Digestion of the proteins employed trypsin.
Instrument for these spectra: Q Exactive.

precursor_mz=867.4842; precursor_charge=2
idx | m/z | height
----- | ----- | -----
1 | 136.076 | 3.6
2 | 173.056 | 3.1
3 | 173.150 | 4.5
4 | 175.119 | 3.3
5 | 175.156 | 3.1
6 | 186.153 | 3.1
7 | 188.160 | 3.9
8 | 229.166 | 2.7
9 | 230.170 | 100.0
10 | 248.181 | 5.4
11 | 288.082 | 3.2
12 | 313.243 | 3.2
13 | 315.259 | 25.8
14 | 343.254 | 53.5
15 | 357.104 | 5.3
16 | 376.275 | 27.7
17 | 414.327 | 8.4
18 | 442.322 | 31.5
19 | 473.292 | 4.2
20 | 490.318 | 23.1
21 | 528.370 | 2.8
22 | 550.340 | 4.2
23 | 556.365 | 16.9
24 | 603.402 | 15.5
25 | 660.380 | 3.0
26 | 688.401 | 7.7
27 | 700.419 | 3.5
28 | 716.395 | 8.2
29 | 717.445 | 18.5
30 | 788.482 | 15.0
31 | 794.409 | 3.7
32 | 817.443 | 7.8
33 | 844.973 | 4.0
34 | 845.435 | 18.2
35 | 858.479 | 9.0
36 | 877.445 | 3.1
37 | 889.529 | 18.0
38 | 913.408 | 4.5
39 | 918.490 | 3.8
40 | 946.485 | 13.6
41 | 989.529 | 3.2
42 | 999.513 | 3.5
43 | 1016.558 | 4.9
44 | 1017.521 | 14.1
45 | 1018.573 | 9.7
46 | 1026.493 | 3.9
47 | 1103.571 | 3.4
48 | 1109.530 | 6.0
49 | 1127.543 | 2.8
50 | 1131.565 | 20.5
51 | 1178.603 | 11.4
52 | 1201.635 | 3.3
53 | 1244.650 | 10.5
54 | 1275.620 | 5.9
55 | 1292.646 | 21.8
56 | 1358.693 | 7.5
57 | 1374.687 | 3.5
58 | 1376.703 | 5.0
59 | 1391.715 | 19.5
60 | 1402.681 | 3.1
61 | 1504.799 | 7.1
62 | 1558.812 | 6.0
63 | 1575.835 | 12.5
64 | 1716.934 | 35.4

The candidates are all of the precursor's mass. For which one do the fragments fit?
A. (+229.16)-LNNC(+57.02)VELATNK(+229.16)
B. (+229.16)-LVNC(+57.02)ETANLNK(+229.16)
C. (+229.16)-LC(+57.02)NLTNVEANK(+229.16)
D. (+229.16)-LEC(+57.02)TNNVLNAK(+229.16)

Which one? B, (+229.16)-LVNC(+57.02)ETANLNK(+229.16).

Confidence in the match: 99%
Labelled peaks: {"cleaved tag": 230.170, "a1+": 315.259, "b1+": 343.254, "y1+": 376.275, "a2+": 414.327, "b2+": 442.322, "y2-NH3+": 473.292, "y2+": 490.318, "a3+": 528.370, "b3+": 556.365, "y3+": 603.402, "a4+": 688.401, "y4-NH3+": 700.419, "b4+": 716.395, "y4+": 717.445, "y5+": 788.482, "a5+": 817.443, "b5+": 845.435, "p-H2O++": 858.479, "y6+": 889.529, "a6+": 918.490, "b6+": 946.485, "a7+": 989.529, "b7-H2O+": 999.513, "b7+": 1017.521, "y7+": 1018.573, "a8+": 1103.571, "b8+": 1131.565, "y8+": 1178.603, "b9+": 1244.650, "y9-NH3+": 1275.620, "y9+": 1292.646, "b10+": 1358.693, "y10-NH3+": 1374.687, "y10+": 1391.715}